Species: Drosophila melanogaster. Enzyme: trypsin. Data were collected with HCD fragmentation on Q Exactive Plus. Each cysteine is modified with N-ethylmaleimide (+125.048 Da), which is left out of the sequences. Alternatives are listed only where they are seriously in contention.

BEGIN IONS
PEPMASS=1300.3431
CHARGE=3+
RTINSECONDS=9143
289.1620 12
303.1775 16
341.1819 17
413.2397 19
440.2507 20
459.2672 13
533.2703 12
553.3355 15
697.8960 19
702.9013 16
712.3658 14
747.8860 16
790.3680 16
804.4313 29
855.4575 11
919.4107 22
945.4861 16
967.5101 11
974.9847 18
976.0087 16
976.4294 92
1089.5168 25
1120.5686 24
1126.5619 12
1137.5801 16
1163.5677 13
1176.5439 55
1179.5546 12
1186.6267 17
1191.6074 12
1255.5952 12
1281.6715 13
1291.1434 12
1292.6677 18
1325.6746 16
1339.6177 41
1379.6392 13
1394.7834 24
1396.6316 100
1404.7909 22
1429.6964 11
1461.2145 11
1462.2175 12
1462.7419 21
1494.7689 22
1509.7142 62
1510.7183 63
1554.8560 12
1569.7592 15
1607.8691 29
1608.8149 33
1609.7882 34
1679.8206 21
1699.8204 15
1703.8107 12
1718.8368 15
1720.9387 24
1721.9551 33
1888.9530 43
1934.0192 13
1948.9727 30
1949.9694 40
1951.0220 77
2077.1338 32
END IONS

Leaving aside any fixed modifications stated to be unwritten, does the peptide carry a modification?
No, none.

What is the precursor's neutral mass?
It comes to 3898.007 Da, via (m/z − 1.00728) × 3.

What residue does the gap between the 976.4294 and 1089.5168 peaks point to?
A difference of 113.0874 is observed; it matches leucine or isoleucine (L/I), residue mass 113.0841.

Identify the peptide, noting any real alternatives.
LLADAAQTAGFHVAQIITEPTAAVLGYSIGEEQTEQR 90%

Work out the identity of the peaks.
y_2 at 303.1775; int PTAA at 341.1819; b_4 at 413.2397; int PTAAV at 440.2507; y_4 at 533.2703; int PTAAVL at 553.3355; b_15^2 at 747.8860; y_6 at 790.3680; b_16^2 at 804.4313; b_9 at 855.4575; y_7 at 919.4107; b_19-NH3^2 at 967.5101; y_18^2 at 974.9847; b_19^2 at 976.0087; y_8 at 976.4294; y_9 at 1089.5168; b_23-NH3^2 at 1137.5801; y_10 at 1176.5439; b_24-H2O^2 at 1186.6267; y_11 at 1339.6177; y_12 at 1396.6316; b_15 at 1494.7689; y_13 at 1509.7142; y_13 iso1 at 1510.7183; b_16 at 1607.8691; y_15 at 1679.8206; b_17 at 1720.9387; b_17 iso1 at 1721.9551; b_19-NH3 at 1934.0192; y_18 at 1948.9727; y_18 iso1 at 1949.9694; b_19 at 1951.0220

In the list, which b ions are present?
b4, b9, b15, b16, b17 and b19.

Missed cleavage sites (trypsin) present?
Zero.